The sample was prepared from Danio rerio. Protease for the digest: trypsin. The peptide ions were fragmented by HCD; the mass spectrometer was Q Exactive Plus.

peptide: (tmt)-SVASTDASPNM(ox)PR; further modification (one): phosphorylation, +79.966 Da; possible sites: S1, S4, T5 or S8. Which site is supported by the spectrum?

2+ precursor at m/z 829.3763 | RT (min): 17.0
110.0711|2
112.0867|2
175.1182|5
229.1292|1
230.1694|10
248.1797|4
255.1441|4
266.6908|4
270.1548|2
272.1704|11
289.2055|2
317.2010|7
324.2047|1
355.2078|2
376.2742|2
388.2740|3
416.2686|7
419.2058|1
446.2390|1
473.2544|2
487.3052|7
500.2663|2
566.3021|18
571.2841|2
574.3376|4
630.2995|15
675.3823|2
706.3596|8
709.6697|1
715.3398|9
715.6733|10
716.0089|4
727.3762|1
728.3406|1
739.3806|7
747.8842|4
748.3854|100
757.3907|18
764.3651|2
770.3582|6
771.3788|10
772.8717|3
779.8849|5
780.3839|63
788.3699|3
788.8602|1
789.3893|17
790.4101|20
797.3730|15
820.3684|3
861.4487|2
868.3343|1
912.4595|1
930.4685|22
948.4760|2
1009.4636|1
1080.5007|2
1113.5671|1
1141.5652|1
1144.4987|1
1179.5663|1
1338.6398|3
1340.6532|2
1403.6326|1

S8 bears the modification, and the peptide is (tmt)-SVASTDAS(ph)PNM(ox)PR. A fit to b5 at 675.3823, b6 at 790.4101 and b7 at 861.4487 is obtained with S8 and not with T5. b4 at 574.3376, b6 at 790.4101 and b7 at 861.4487 can be explained by S8 but not by S4. b1 at 317.2010, b3 at 487.3052 and b6 at 790.4101 can be explained by S8 but not by S1.

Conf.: 99%
Peak annotations: 175.1182 is y1, 272.1704 is y2, 419.2058 is y3, 630.2995 is y5, 868.3343 is y7, 317.2010 is b1, 416.2686 is b2, 487.3052 is b3, 574.3376 is b4, 675.3823 is b5, 790.4101 is b6, 861.4487 is b7, 255.1441 is y2-NH3, 355.2078 is y3-CH4SO, 566.3021 is y5-CH4SO, 770.3582 is y7-H3PO4, 1144.4987 is y11-H3PO4, 930.4685 is b8-H3PO4, 1141.5652 is b10-H3PO4, 289.2055 is a1, 388.2740 is a2, 780.3839 is prec-H3PO4++, 797.3730 is prec-CH4SO++, 820.3684 is prec-H2O++, 112.0867 is imm R-NH3, 230.1694 is whole tag